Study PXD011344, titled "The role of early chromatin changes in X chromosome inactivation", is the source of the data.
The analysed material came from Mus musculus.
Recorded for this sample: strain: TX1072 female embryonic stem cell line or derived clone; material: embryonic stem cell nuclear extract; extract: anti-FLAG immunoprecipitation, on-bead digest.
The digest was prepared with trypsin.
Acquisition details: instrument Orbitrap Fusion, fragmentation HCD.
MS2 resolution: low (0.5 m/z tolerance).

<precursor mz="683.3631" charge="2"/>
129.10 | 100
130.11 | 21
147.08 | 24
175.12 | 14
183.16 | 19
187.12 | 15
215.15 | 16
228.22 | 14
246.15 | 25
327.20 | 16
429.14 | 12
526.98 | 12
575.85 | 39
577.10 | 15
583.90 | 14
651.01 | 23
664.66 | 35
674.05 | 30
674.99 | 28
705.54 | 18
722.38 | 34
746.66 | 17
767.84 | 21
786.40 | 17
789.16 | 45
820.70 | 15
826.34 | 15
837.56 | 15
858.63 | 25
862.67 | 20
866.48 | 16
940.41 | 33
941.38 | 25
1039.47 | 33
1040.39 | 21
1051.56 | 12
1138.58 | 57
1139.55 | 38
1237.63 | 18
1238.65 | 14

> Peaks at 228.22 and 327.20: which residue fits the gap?
Taking the difference yields 98.98, in agreement with valine (V), residue mass 99.07.

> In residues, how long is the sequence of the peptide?
Number of residues: 13.

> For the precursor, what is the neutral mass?
1364.712 Da; that is (m/z − 1.00728) times 2.

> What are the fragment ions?
mz,ion
129.10,y_1-H2O
147.08,y_1
228.22,b_2
246.15,y_2
327.20,b_3
722.38,y_7
837.56,y_8
940.41,y_9
941.38,y_9 iso1
1039.47,y_10
1040.39,y_10 iso1
1138.58,y_11
1139.55,y_11 iso1
1237.63,y_12
1238.65,y_12 iso1

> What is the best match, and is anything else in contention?
KVVVCDNGTGFVK, probability 99%

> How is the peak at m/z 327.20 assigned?
Ion b_3 is the peak at m/z 327.20: the first 3 residues (KVV), charge 1+.

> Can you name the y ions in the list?
y1, y2, y7, y8, y9, y10, y11 and y12.

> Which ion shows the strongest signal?
The peak at m/z 129.10 is y_1-H2O: the last residue (K), charge 1+ after loss of water.